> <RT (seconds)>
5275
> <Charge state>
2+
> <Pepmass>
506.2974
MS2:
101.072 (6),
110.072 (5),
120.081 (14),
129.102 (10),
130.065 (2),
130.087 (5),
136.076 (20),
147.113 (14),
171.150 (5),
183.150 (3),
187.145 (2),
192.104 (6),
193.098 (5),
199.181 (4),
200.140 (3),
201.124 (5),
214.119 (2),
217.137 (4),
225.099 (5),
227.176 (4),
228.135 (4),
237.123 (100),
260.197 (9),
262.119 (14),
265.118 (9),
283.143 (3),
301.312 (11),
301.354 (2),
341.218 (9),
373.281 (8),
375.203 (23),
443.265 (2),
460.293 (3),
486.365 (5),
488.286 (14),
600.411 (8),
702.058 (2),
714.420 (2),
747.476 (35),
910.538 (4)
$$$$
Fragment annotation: 147.113 -> y1 +K | 260.197 -> y2 +I | 373.281 -> y3 +L | 486.365 -> y4 +I | 600.411 -> y5 +N | 747.476 -> y6 +F | 910.538 -> y7 +Y | 265.118 -> b2 +TY | 129.102 -> y1-H2O | 130.087 -> y1-NH3 | 237.123 -> a2 | 199.181 -> internal-IL-CO | 200.140 -> internal-NI-CO | 227.176 -> internal-IL | 228.135 -> internal-NI | 262.119 -> internal-FN | 341.218 -> internal-NIL | 375.203 -> internal-FNI | 488.286 -> internal-FNIL | 120.081 -> Imm-F | 136.076 -> Imm-Y
Peptide: TYFNILIK
Confidence in the match: almost certain
Close rivals: n/a
Theoretical neutral mass: 1010.5801 Da
Mass error: +0.2 ppm
Explained intensity: 80%
Bonds covered: 7 of 7
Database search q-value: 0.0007
Protein's organism: Mus musculus
Order not shown by the fragments: none

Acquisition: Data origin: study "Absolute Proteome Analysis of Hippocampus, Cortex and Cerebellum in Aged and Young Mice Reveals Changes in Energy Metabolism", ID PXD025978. Source species: Mus musculus. Sample conditions: strain: C57BL/10J; extract: SDS lysate, MED FASP LysC and trypsin digest. Digestion: trypsin. Acquired on Q Exactive HF with HCD.